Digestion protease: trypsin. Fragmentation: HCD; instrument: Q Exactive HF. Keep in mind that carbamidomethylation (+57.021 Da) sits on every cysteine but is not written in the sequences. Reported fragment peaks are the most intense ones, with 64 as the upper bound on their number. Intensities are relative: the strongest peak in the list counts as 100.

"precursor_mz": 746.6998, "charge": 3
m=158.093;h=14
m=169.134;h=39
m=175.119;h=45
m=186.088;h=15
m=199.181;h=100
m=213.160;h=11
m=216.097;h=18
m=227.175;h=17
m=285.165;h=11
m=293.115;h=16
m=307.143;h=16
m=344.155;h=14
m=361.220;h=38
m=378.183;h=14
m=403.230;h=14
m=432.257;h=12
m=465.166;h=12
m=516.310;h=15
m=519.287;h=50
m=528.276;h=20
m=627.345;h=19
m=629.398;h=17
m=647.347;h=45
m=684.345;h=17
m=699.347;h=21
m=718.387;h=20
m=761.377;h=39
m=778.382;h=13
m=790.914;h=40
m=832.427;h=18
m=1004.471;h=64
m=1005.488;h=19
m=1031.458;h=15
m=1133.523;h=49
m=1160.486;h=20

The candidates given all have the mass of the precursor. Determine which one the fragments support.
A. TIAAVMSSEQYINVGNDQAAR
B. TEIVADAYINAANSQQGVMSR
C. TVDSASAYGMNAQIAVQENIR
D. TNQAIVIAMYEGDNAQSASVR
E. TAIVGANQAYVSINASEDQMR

Chosen: D (TNQAIVIAMYEGDNAQSASVR). Number of matched b and y ions: 2 for A, 1 for B, 1 for C, 13 for D and 2 for E.

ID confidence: near certain
Fragment annotation: {"158.093": "y1-NH3+", "175.119": "y1+", "186.088": "NA internal", "213.160": "IV internal", "216.097": "b2+", "293.115": "YE internal", "344.155": "b3+", "361.220": "y3+", "432.257": "y4+", "519.287": "y5+", "528.276": "b5+", "627.345": "b6+", "647.347": "y6+", "718.387": "y7+", "832.427": "y8+", "1004.471": "y10+", "1133.523": "y11+"}